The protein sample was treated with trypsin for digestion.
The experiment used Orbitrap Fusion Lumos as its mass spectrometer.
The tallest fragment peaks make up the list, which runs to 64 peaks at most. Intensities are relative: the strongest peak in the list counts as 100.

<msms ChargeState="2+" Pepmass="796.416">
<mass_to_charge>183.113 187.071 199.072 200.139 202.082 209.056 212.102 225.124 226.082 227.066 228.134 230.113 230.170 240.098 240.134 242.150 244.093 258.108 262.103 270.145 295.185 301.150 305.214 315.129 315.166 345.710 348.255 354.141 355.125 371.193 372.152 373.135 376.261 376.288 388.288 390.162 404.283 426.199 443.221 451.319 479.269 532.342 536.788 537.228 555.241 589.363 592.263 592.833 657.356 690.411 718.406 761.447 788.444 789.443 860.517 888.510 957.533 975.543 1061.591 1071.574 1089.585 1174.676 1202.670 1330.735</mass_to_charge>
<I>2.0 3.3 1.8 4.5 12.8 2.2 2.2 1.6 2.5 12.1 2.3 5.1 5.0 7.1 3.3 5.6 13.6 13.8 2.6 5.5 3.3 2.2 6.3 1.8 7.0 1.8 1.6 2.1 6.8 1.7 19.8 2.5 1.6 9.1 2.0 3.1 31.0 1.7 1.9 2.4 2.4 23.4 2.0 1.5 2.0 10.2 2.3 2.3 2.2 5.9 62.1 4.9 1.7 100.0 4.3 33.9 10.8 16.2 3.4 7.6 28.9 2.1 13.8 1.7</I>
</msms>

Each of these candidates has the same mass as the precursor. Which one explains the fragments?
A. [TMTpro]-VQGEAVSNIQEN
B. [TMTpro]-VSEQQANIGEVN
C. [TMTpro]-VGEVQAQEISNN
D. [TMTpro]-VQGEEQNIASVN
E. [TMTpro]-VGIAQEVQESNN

Answer: A
The number of matched b and y ions is 12 for A, 1 for B, 2 for C, 4 for D and 1 for E.

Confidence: very strong
Marked peaks: 187.071 = int. GE, 200.139 = int. NI-CO, 202.082 = int. SN, 228.134 = int. NI, 230.113 = int. QE-CO, 240.098 = int. QE-H2O, 242.150 = int. IQ, 244.093 = y2-H2O, 258.108 = int. QE, 262.103 = y2, 301.150 = int. VSN, 305.214 = intact tag, 315.129 = int. QGE, 315.166 = int. SNI, 371.193 = int. IQE, 372.152 = y3-H2O, 373.135 = y3-NH3, 376.288 = a1, 390.162 = y3, 404.283 = b1, 443.221 = int. SNIQ, 532.342 = b2, 589.363 = b3, 690.411 = a4, 718.406 = b4, 761.447 = a5, 789.443 = b5, 860.517 = a6, 888.510 = b6, 957.533 = b7-H2O, 975.543 = b7, 1061.591 = a8, 1071.574 = b8-H2O, 1089.585 = b8, 1174.676 = a9, 1202.670 = b9, 1330.735 = b10